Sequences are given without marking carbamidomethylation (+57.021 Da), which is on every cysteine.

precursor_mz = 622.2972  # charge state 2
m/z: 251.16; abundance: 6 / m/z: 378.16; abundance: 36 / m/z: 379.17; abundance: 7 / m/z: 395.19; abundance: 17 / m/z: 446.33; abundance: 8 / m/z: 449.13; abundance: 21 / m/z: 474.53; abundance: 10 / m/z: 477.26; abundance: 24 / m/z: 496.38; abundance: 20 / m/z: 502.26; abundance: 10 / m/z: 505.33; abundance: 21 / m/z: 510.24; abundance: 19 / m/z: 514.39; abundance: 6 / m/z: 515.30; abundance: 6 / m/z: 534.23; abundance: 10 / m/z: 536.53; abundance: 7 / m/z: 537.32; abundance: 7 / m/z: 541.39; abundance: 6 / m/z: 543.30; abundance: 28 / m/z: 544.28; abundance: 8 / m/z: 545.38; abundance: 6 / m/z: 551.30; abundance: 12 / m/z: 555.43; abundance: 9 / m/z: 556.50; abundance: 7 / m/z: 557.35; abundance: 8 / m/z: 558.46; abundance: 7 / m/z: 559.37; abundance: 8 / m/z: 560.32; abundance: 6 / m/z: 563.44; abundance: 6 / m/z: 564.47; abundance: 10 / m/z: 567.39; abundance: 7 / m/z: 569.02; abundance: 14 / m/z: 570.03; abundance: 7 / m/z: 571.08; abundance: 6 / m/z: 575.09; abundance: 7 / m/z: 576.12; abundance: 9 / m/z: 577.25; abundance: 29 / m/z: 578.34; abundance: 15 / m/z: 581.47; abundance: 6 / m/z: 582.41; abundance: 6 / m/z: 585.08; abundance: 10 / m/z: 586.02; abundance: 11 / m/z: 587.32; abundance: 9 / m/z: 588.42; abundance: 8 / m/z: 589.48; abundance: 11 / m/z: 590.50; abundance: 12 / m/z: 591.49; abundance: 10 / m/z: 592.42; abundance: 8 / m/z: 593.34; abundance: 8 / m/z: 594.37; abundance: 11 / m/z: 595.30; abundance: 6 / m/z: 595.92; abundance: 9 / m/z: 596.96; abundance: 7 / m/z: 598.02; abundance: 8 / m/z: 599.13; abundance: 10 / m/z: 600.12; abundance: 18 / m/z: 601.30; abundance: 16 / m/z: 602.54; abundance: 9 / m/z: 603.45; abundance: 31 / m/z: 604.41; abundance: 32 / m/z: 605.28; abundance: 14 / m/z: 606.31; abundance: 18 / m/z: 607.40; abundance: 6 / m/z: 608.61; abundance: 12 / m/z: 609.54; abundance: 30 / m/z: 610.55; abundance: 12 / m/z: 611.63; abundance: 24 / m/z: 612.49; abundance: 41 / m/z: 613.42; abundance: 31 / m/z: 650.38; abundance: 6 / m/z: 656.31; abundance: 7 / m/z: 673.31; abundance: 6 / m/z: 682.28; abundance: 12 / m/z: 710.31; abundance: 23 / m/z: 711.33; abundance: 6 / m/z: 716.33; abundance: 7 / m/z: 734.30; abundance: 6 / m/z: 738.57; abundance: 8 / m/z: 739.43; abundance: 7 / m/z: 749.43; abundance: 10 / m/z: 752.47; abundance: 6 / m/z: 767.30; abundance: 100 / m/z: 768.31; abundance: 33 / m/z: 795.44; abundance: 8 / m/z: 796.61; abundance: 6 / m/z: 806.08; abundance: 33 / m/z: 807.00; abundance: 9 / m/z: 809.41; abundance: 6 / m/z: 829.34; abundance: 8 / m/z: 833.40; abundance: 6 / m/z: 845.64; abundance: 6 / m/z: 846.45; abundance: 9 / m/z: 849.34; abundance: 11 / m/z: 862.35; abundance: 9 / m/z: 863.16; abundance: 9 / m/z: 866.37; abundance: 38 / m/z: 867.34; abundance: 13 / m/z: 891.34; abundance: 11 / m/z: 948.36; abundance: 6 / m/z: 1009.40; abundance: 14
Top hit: YAE[Methyl]VGSIDYGR, probability 90%
Mods: methylation on E3 | Molecular formula: C55H82N14O19 | Monoisotopic mass: 1242.5881 Da | Precursor error: -6.6 ppm | Bond coverage: 6 of 10
Annotation:
b3: 378.16
b3 13C: 379.17
y3: 395.19
a4: 449.13
b4: 477.26
y9(2+): 505.33
y4: 510.24
b5: 534.23
y5-NH3: 606.31
y5-NH3 13C: 607.40
y6: 710.31
y6 13C: 711.33
b7-H2O: 716.33
b7: 734.30
y7: 767.30
y7 13C: 768.31
b8: 849.34
y8: 866.37
y8 13C: 867.34
y9: 1009.40

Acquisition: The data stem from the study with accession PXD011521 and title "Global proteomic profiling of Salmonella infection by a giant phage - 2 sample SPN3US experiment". Proteolysis was carried out with trypsin. What were the spectra measured on? LTQ Orbitrap Velos. The fragment scans are low resolution (about ±0.5 m/z).